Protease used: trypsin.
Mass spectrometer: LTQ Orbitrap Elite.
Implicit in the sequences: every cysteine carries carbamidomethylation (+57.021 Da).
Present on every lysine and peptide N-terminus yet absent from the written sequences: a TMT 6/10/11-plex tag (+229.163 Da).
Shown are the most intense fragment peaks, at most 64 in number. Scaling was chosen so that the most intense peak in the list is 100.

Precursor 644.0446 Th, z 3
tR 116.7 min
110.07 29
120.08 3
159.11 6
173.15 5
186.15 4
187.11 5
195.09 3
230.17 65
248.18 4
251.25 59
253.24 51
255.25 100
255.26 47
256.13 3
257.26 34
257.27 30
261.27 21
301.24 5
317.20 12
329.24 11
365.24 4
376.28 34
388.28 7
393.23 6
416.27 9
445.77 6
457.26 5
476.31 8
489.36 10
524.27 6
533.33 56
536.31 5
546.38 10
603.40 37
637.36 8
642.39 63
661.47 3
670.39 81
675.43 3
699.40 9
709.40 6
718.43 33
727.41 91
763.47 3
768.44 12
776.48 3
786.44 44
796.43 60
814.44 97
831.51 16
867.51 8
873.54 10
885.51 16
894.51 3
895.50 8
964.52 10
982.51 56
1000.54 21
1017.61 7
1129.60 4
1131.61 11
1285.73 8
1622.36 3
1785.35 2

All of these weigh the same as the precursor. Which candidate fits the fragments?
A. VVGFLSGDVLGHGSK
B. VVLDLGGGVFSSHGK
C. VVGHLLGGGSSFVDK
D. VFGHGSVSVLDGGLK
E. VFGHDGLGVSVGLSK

Answer: D, VFGHGSVSVLDGGLK.

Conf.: very high, 99%
Fragment assignments: 110.07 = imm. H, 120.08 = imm. F, 159.11 = int(SV-CO), 187.11 = int(SV), 195.09 = int(GH), 230.17 = whole tag, 301.24 = a1, 329.24 = b1, 376.28 = y1, 457.26 = b7++, 476.31 = b2, 489.36 = y2, 533.33 = b3, 546.38 = y3, 603.40 = y4, 642.39 = a4, 670.39 = b4, 699.40 = y12++, 709.40 = b5-H2O, 718.43 = y5, 727.41 = b5, 786.44 = a6, 796.43 = b6-H2O, 814.44 = b6, 831.51 = y6, 895.50 = b7-H2O, 1000.54 = b8, 1017.61 = y8